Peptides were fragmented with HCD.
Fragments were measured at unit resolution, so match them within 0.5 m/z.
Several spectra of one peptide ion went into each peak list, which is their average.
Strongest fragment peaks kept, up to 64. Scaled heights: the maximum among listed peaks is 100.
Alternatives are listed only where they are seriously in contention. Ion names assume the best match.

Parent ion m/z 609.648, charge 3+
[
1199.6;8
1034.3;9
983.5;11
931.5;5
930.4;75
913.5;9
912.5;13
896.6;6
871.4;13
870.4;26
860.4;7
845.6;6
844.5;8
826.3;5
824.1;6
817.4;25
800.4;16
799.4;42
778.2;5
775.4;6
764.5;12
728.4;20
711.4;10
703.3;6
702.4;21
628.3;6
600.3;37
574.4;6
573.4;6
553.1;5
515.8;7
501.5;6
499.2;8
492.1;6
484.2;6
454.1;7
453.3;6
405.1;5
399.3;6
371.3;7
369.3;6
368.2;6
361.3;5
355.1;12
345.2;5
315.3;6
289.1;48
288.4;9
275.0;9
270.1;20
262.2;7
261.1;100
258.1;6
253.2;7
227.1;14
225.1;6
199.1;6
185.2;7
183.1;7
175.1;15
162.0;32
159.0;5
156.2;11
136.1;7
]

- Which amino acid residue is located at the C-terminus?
  Arginine, written R.

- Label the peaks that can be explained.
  {"imm. Y": 136.1, "b2": 159.0, "y1": 175.1, "y3²⁺": 227.1, "y3": 453.3, "y4": 600.3, "b7": 628.3, "y5-NH3": 711.4, "y5": 728.4, "y6": 799.4, "y6+i": 800.4, "b9": 844.5, "y7": 870.4, "y7+i": 871.4, "y8": 983.5, "y10": 1199.6}

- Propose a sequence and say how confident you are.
  ASSGLIVDTLAAQFYDR
ID confidence: high
Runners-up: nothing close

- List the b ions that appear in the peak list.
  b2, b7 and b9.

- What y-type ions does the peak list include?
  y1, y3, y4, y5, y6, y7, y8 and y10.

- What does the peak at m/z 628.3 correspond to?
  At m/z 628.3 the ion is b7, which denotes the first 7 residues (ASSGLIV), charge 1+.

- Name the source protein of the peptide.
  Probable ABC transporter periplasmic-binding protein SapA (sapA, Q47622), residues 52 to 68.